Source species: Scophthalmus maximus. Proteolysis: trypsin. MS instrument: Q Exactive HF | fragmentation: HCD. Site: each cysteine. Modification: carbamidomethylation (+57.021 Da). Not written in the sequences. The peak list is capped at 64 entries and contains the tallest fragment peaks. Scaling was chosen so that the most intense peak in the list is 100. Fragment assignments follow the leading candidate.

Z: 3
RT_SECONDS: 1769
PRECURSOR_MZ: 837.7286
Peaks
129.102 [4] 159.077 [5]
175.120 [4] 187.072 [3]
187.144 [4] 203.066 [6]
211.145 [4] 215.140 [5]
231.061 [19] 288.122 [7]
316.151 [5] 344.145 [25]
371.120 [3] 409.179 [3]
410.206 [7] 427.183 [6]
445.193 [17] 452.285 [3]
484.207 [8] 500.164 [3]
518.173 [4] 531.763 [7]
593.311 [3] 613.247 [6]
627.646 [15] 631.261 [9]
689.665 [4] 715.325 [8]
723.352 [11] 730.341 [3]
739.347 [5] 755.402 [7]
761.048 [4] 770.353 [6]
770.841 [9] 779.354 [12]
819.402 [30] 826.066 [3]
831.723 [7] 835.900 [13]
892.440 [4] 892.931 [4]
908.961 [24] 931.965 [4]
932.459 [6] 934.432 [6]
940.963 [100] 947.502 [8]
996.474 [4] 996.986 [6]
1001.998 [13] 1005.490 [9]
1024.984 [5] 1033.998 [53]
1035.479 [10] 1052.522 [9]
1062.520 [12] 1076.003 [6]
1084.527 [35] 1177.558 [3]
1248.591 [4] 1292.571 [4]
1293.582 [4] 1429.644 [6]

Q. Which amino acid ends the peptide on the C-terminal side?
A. It is arginine (R).

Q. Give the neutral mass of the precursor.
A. Using (m/z − 1.00728) × 3, the mass is 2510.164 Da.

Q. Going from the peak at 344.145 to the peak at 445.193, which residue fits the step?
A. A gap of 101.048 fits threonine (T), residue mass 101.048.

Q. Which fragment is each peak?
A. 175.12 is y1 +R | 409.18 is y3 +M(ox)S | 593.31 is y5 +AL | 819.40 is y7 +PE | 410.21 is y7²⁺ | 947.50 is y8 +K | 1062.52 is y9 +D | 531.76 is y9²⁺ | 1177.56 is y10 +D | 1292.57 is y11 +D | 1429.64 is y12 +H | 715.33 is y12²⁺ | 779.35 is y13²⁺ +Q | 835.90 is y14²⁺ +I | 892.44 is y15²⁺ +L | 940.96 is y16²⁺ +P | 1005.49 is y17²⁺ +E | 1034.00 is y18²⁺ +G | 1084.53 is y19²⁺ +T | 723.35 is y19³⁺ | 761.05 is y20³⁺ +L | 231.06 is b2 +DD | 344.15 is b3 +L | 445.19 is b4 +T | 631.26 is b6 +GE | 770.35 is y13-H2O²⁺ | 770.84 is y13-NH3²⁺ | 908.96 is y16-CH4SO²⁺ | 931.97 is y16-H2O²⁺ | 932.46 is y16-NH3²⁺ | 996.47 is y17-H2O²⁺ | 996.99 is y17-NH3²⁺ | 1002.00 is y18-CH4SO²⁺ | 1024.98 is y18-H2O²⁺ | 1052.52 is y19-CH4SO²⁺ | 1076.00 is y19-NH3²⁺ | 427.18 is b4-H2O | 484.21 is b5-H2O | 613.25 is b6-H2O | 203.07 is a2 | 316.15 is a3 | 831.72 is p-H2O³⁺ | 159.08 is int. TG | 187.07 is int. GE | 187.14 is int. LT-CO | 211.15 is int. PL | 215.14 is int. LT | 288.12 is int. TGE | 452.29 is int. PLIQ | 1293.58 is y11 13C

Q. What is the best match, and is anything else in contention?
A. DDLTGEPLIQHDDDKPEALM(ox)SR - very strong, 99%